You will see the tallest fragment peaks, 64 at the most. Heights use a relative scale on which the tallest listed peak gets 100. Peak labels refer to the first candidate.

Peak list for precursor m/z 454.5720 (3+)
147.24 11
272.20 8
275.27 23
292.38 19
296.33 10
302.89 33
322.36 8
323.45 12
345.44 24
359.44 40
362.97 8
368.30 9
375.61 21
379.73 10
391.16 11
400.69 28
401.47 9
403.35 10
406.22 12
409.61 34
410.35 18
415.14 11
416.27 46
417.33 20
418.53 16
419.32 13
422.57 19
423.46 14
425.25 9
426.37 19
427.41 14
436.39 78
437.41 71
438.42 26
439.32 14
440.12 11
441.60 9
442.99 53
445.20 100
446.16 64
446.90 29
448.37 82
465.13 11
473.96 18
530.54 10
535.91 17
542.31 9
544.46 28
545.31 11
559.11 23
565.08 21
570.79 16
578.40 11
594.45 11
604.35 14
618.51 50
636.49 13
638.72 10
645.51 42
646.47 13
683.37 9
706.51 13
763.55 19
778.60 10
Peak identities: 275.27 b2, 302.89 b5 2+, 323.45 y5 2+, 359.44 b6 2+, 416.27 y3, 473.96 b8 2+, 530.54 b9 2+, 544.46 y4, 545.31 y4 M+1, 594.45 b10 2+, 604.35 b5, 645.51 y5, 646.47 y5 M+1
Candidate sequences:
- HHSQNLTQLQR, 0.99
Molecular formula: C56H92N22O18
Matched intensity: 21%
Order not fixed by the main ion series: S3-N5

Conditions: Species in the dataset: Bathymodiolus thermophilus and Bathymodiolus azoricus. Experimental condition: material: gill tissue. Digestion was done with trypsin. Fragment masses are of low resolution, good to about 0.5 m/z.